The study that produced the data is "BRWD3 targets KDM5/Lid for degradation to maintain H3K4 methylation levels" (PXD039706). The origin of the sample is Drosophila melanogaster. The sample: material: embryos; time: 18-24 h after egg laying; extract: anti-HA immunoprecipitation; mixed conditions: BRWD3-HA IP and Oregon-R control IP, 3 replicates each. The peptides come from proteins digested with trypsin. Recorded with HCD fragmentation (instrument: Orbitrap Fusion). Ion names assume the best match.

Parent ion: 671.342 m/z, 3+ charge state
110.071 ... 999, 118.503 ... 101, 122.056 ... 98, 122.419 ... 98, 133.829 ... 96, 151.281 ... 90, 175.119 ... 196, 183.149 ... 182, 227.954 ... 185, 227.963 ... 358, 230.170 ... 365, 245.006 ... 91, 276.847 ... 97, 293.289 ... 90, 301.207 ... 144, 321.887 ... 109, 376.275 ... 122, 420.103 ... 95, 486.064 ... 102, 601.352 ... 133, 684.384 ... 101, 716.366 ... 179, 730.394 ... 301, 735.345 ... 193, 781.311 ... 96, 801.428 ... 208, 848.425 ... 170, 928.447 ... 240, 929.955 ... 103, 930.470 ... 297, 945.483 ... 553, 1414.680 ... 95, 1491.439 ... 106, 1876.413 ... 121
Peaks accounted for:
y1	175.119
y6	735.345
y7	848.425
y8	945.483
b1	301.207
b4	601.352
b5	730.394
b6	801.428
b7	930.470
y8-NH3	928.447
Imm-H	110.071
whole tag	230.170
Rank 1: [TMT6plex]-ANVSEAEHPLLC[Carbamidomethyl]EGTR
ID confidence: 99%
Monoisotopic mass: 2010.9996 Da | Explained intensity: 58% | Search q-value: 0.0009 | Protein: Zinc finger SWIM domain-containing protein 8 homolog (Dora, Q9VWN9) | Residues: 1175-1190 | Species: Drosophila melanogaster | Neutral mass: 2011.004 Da